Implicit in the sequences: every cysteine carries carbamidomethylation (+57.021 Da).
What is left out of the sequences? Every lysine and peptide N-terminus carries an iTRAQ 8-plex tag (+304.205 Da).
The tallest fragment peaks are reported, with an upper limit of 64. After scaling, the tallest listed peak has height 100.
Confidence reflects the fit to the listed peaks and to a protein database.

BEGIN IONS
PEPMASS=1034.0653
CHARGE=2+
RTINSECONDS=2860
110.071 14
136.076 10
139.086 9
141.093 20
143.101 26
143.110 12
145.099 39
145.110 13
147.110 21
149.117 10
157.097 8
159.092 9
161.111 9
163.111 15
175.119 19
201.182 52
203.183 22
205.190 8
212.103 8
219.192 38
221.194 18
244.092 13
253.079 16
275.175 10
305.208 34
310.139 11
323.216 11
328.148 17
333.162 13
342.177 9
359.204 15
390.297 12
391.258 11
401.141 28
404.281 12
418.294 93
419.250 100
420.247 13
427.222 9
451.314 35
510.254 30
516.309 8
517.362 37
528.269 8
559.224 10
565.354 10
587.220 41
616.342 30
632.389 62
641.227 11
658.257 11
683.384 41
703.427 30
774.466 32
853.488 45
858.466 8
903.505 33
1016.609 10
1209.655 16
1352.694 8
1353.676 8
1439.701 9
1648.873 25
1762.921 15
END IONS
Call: NPVQDLQDAVPNLPSR
How sure: very likely
Modified residues: only the fixed ones | Chemical formula: C82[13C]7H147N26[15N]O29 | Monoisotopic mass: 2066.1063 Da | Error: +4.7 ppm | Explained intensity: 14% | Observed mass: 2066.116 Da | Residues whose order the peaks leave open: V3-D5, L6-D8, A9-V10, P11-L13, P14-S15
Assigned peaks: 175.119 is y1, 342.177 is y3-NH3, 359.204 is y3, 391.258 is a1, 516.309 is b2, 683.384 is y6, 853.488 is y8, 858.466 is b5, 1209.655 is y11, 1648.873 is y15

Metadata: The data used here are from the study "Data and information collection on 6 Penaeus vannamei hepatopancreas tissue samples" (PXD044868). Sample species: Penaeus vannamei. Digest: trypsin. Instrument | Q Exactive HF.